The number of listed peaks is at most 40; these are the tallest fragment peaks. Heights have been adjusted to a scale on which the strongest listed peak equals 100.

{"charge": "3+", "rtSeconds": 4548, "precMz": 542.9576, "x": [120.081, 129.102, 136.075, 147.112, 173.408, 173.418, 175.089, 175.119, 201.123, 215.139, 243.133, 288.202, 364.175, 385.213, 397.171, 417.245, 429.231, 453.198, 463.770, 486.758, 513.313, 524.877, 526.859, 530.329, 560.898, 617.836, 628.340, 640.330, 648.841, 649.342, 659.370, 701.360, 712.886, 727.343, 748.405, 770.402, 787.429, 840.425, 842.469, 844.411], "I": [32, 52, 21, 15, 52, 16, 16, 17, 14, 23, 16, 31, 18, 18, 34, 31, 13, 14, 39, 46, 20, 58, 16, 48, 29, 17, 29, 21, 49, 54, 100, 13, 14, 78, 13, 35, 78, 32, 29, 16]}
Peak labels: [(175.119, "y1"), (288.202, "y2"), (417.245, "y3"), (530.329, "y4"), (659.370, "y5"), (787.429, "y6"), (648.841, "y11++"), (712.886, "y12++"), (748.405, "y13++"), (727.343, "b7"), (364.175, "b7++"), (840.425, "b8"), (770.402, "y6-NH3"), (385.213, "y6-H2O++"), (640.330, "y11-NH3++"), (175.089, "a2"), (215.139, "internal EI-CO"), (243.133, "internal EI"), (397.171, "internal PPSD"), (649.342, "y11++ 13C")]
Peptide call: MAKPPSDIQEIELR - 99%
Precursor error: +3.9 ppm
Matched intensity: 57%
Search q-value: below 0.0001
Taxon: Homo sapiens
Observed mass: 1625.851 Da
Residues the ladder does not order: P4-D7

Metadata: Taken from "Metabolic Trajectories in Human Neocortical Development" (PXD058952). The sample material stems from Homo sapiens. Digestion: trypsin. The peptide ions were fragmented by HCD; the mass spectrometer was Orbitrap Fusion.